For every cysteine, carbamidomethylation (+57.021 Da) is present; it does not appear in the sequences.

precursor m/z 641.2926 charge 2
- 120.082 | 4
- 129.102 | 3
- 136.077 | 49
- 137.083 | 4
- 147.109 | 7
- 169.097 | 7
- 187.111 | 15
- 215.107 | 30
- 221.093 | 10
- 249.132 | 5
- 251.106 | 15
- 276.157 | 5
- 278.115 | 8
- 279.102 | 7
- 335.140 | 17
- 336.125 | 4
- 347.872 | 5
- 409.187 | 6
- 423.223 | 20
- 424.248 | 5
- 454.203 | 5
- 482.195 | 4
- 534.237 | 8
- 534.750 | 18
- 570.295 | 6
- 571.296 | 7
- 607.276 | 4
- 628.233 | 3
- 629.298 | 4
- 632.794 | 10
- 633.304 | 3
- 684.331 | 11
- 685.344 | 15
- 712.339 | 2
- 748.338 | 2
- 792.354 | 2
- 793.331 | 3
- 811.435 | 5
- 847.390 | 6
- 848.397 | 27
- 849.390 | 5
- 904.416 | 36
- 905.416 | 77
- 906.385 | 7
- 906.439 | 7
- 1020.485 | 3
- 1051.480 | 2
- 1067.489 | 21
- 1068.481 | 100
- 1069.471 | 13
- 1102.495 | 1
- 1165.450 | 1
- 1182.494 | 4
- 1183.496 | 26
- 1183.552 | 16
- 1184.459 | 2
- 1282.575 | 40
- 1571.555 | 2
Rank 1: VDYGYNFFEK
How sure: almost certain
Mods: none
Bond coverage: 8 of 9
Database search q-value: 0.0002
Neutral mass: 1280.571 Da
Order taken from the database: E9-K10
Peak assignments:
120.082 imm. F
129.102 y1-H2O
136.077 imm. Y
187.111 a2
215.107 b2
276.157 y2
409.187 internal-NFF
423.223 y3
534.237 y8^2
570.295 y4
684.331 y5
847.390 y6
904.416 y7
1067.489 y8
1182.494 y9

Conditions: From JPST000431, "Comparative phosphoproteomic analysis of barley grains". Sample details: organism: Hordeum vulgare; material: seed embryo; extract: phosphopeptide enrichment (HAMMOC). Digestion of the proteins employed trypsin. Instrument for these spectra: TripleTOF 5600.